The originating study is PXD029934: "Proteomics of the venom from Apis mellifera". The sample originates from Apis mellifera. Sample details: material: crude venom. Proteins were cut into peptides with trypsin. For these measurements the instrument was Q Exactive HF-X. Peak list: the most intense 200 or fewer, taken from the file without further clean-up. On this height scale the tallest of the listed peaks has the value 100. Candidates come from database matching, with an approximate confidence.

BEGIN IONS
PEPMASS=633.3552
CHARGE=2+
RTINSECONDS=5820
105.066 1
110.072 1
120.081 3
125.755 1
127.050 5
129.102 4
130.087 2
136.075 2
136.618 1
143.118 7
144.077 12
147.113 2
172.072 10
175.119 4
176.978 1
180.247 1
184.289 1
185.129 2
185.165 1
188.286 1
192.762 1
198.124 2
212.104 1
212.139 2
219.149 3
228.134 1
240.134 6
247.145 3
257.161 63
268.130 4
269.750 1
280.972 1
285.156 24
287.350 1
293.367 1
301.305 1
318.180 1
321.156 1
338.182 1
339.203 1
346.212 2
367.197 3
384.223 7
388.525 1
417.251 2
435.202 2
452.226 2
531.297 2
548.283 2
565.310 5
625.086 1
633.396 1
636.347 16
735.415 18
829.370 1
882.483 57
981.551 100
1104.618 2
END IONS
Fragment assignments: 175.12 y1+ +R, 338.18 y2+ +Y, 452.23 y3+ +N, 565.31 y4+ +I, 636.35 y5+ +A, 735.42 y6+ +V, 882.48 y7+ +F, 981.55 y8+ +V, 172.07 b1+ +[Carbamidomethyl]-N, 285.16 b2+ +I, 384.22 b3+ +V, 531.30 b4+ +F, 321.16 y2-NH3+, 435.20 y3-NH3+, 548.28 y4-NH3+, 268.13 b2-NH3+, 367.20 b3-NH3+, 144.08 a1+, 257.16 a2+, 185.13 int AI, 219.15 int VF-CO, 228.13 int IN, 247.15 int VF, 318.18 int FVA, 346.21 int VFV, 417.25 int VFVA, 120.08 immonium F, 136.08 immonium Y
First choice: [Carbamidomethyl]-NIVFVAINYR [0.85]
PTMs: carbamidomethylation on the N-terminus; Calculated monoisotopic mass: 1264.6928 Da; Precursor error: +2.4 ppm; Explained intensity: 87%; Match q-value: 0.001